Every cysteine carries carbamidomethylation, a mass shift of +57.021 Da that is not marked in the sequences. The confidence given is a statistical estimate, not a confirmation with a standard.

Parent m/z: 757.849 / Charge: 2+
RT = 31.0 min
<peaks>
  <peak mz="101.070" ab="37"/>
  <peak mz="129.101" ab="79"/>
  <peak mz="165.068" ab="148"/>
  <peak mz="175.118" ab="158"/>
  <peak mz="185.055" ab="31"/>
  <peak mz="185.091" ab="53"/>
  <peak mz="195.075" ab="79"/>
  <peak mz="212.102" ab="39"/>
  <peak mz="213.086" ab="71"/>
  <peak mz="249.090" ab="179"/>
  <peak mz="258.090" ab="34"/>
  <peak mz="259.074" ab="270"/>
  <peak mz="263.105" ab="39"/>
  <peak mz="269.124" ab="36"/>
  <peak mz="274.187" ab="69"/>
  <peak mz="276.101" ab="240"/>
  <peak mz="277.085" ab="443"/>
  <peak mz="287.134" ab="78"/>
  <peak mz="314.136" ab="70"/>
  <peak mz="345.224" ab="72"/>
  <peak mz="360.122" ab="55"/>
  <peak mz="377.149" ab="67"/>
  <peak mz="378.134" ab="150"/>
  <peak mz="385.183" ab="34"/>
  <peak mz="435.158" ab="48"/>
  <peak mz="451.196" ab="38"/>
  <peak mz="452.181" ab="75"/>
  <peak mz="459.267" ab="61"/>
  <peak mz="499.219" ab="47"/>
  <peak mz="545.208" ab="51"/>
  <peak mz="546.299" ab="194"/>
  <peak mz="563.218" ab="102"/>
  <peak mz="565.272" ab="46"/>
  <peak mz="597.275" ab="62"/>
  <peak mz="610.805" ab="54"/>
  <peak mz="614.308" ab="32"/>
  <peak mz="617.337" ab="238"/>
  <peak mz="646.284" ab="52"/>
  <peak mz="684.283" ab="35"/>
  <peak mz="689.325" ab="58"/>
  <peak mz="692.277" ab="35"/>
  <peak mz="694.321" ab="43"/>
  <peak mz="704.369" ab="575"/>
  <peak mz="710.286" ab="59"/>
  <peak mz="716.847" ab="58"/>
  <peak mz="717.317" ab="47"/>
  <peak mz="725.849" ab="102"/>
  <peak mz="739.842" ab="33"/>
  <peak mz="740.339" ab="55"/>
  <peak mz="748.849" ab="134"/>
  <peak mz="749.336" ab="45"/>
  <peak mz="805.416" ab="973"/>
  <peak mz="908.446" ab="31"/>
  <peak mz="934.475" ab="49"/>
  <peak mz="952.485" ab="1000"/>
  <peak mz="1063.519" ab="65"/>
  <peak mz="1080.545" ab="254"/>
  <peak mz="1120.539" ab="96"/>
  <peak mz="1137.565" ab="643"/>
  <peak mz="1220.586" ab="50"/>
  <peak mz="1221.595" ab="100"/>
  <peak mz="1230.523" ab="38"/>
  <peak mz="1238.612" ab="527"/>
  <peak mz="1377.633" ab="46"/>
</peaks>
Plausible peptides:
1) M[+15.9949]Q[+0.9840]TGQFTSASNAVR, probability 0.99
Formula: C61H99N19O24S; Protein: S-adenosylmethionine carrier 1 (KIW84_071365, A0A9D4ZUQ4); Protein positions: 158-171; Neutral mass: 1513.683 Da
Assignments:
y1+ 175.118
y2+ 274.187
y3+ 345.224
y4+ 459.267
y5+ 546.299
y6+ 617.337
y7+ 704.369
y8+ 805.416
y9+ 952.485
y10+ 1080.545
y11+ 1137.565
y12+ 1238.612
b2+ 277.085
b3+ 378.134
b4+ 435.158
b5+ 563.218
b6+ 710.286
y9-H2O+ 934.475
y10-NH3+ 1063.519
y11-NH3+ 1120.539
y12-NH3+ 1221.595
y12-H2O++ 610.805
b2-CH4SO+ 213.086
b2-H2O+ 259.074
b3-CH4SO+ 314.136
b3-H2O+ 360.122
b5-CH4SO+ 499.219
b5-H2O+ 545.208
b6-CH4SO+ 646.284
b6-H2O+ 692.277
a2+ 249.090
prec-CH4SO++ 725.849
prec-H2O++ 748.849
prec-NH3++ 749.336
TGQ-H2O internal 269.124
TGQ internal 287.134
imm(Q) 101.070

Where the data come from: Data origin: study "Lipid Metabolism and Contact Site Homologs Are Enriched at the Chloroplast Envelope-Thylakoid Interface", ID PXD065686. The sample was obtained from Lathyrus oleraceus. Recorded for this sample: material: chloroplast membrane fraction; extract: sucrose gradient membrane fraction, in-gel tryptic digest. Proteolysis: trypsin. MS instrument: Orbitrap Eclipse.